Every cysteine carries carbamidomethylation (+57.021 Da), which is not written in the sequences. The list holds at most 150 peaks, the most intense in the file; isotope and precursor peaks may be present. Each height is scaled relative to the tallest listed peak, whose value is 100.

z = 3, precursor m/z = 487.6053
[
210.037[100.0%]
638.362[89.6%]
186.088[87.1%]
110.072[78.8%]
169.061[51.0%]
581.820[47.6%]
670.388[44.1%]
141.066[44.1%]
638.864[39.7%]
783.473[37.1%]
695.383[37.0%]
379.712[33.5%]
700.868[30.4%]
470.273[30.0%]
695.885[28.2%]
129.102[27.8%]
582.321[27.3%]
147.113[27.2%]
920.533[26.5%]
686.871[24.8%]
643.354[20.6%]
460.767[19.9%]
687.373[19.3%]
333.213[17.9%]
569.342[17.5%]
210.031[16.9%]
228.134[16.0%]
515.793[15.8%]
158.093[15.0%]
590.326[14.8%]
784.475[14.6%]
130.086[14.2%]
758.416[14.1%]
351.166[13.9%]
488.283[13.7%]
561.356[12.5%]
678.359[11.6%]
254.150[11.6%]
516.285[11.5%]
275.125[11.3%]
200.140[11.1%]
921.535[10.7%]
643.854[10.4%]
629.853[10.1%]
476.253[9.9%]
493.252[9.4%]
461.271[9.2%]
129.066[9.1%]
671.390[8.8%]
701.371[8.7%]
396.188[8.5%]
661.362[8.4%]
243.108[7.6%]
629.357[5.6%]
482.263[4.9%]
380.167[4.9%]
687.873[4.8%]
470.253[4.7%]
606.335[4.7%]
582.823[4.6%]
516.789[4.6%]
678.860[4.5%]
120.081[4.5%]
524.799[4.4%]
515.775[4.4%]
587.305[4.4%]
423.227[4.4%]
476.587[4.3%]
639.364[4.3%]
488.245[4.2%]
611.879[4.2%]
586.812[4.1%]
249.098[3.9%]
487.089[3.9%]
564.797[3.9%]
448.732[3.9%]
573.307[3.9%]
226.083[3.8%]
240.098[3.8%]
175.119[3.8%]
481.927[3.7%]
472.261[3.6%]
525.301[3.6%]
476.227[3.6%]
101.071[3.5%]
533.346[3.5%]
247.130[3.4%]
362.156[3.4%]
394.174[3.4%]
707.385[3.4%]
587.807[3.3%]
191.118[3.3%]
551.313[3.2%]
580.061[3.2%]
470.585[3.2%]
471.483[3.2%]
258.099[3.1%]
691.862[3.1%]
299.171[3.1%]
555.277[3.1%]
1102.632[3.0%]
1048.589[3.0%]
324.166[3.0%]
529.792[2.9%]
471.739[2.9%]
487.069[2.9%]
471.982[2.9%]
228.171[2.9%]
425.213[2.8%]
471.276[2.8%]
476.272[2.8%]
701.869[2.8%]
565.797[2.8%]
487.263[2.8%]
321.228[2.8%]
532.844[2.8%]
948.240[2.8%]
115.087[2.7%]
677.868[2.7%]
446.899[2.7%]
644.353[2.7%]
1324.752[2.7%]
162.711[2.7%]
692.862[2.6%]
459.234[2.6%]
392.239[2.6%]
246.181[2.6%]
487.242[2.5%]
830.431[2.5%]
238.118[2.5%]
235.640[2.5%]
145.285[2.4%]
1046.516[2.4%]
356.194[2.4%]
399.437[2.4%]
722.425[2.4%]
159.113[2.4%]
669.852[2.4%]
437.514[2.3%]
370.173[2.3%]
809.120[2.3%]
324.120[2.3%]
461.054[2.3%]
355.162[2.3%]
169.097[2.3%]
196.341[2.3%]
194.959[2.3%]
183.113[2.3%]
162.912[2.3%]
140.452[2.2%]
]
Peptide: ANLNQHLTVHSVK, probability 99%
Modified residues: none | Formula: C63H105N21O19 | Calculated mass: 1459.7896 Da | Precursor mass error: +3.1 ppm | Bonds covered: 12 of 12 | Taxon: Homo sapiens | Neutral mass: 1459.794 Da | Residues whose order the peaks leave open: none
Peak labels: 101.07 immonium Q, 110.07 immonium H, 129.10 y1-H2O, 130.09 y1-NH3, 147.11 y1, 158.09 a2, 169.06 b2-NH3, 186.09 b2, 200.14 internal-NL-CO, 228.13 internal-NL, 228.17 y2-H2O, 235.64 y4(2+), 243.11 internal-NQ, 246.18 y2, 299.17 b3, 324.17 internal-VHS, 333.21 y3, 356.19 internal-LNQ, 380.17 internal-NQH, 392.24 y7(2+), 396.19 b4-NH3, 425.21 internal-TVHS, 460.77 y8(2+), 461.27 y8(2+) 13C, 470.27 y4, 471.28 y4 13C, 481.93 precursor-NH3(3+), 482.26 precursor-NH3(3+) 13C, 493.25 internal-LNQH, 515.79 y9-H2O(2+), 516.29 y9-NH3(2+), 516.79 y9-NH3(2+) 13C, 524.80 y9(2+), 525.30 y9(2+) 13C, 564.80 b10(2+), 569.34 y5, 573.31 y10-NH3(2+), 581.82 y10(2+), 582.32 y10(2+) 13C, 582.82 y10(2+) 13C2, 629.36 y11-H2O(2+), 629.85 y11-NH3(2+), 638.36 y11(2+), 638.86 y11(2+) 13C, 639.36 y11(2+) 13C2, 670.39 y6, 671.39 y6 13C, 686.87 y12-NH3(2+), 687.37 y12-NH3(2+) 13C, 687.87 y12-NH3(2+) 13C2, 695.38 y12(2+), 695.89 y12(2+) 13C, 783.47 y7, 784.48 y7 13C, 920.53 y8, 921.54 y8 13C, 1048.59 y9

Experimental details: Species: Homo sapiens. Conditions of this sample: strain: U2OS; material: cells; extract: SUMO-modified peptides enriched; method: Q Exactive HF, fractionated; fraction: fraction 5. Proteolytic enzyme: trypsin. Fragmentation technique: HCD.